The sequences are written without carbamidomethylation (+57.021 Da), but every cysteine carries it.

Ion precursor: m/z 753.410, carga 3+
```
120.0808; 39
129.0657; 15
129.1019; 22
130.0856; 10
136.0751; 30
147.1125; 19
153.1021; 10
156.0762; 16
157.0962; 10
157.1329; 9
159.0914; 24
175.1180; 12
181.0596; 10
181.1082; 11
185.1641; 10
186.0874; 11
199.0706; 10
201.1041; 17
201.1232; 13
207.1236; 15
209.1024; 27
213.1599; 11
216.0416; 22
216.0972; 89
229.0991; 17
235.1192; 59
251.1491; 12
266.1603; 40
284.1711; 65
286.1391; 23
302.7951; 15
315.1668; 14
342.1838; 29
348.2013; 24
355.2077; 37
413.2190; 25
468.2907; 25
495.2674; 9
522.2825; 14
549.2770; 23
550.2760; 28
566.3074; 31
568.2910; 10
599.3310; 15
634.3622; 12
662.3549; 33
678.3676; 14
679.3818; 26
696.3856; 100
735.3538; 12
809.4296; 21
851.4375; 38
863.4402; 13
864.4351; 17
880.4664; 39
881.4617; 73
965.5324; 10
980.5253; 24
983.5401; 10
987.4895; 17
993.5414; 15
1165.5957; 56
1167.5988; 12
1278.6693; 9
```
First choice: TNVPHIFAIGDIVGQPMLAHK
Confidence: secure
Also possible: -
Theoretical neutral mass: 2257.2041 Da | Explained intensity: 78% | Bonds covered: 16 of 20 | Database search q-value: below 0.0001 | Observed mass: 2257.208 Da
Peak annotations: 147.1125 (y1) | 284.1711 (y2) | 355.2077 (y3) | 468.2907 (y4) | 599.3310 (y5) | 696.3856 (y6) | 881.4617 (y8) | 980.5253 (y9) | 216.0972 (b2) | 315.1668 (b3) | 549.2770 (b5) | 662.3549 (b6) | 809.4296 (b7) | 880.4664 (b8) | 993.5414 (b9) | 1165.5957 (b11) | 1278.6693 (b12) | 129.1019 (y1-18) | 130.0856 (y1-17) | 266.1603 (y2-18) | 864.4351 (y8-17) | 199.0706 (b2-17) | 863.4402 (b8-17) | 634.3622 (a6) | 157.0962 (internal VG) | 181.1082 (internal AH-28) | 185.1641 (internal IV-28) | 186.0874 (internal GQ) | 201.1041 (internal PM-28) | 207.1236 (internal PH-28) | 209.1024 (internal AH) | 213.1599 (internal IV) | 229.0991 (internal PM) | 235.1192 (internal PH) | 251.1491 (internal HI) | 286.1391 (internal IGD) | 342.1838 (internal PML) | 348.2013 (internal PHI) | 413.2190 (internal PMLA) | 495.2674 (internal PHIF) | 550.2760 (internal PMLAH) | 566.3074 (internal PHIFA) | 120.0808 (F immonium)

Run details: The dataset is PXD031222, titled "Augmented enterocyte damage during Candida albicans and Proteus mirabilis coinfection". Organisms in this study: Candida albicans and Proteus mirabilis HI4320. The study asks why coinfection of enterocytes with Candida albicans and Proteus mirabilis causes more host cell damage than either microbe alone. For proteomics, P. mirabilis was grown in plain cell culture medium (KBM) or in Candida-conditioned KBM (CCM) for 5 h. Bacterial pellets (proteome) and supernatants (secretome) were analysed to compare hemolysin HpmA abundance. Sample details: strain: HI4320; medium: KBM cell culture medium; treatment: none (unconditioned medium); time: 5 h. Peptides were generated by digestion with trypsin. The data come from Q Exactive HF.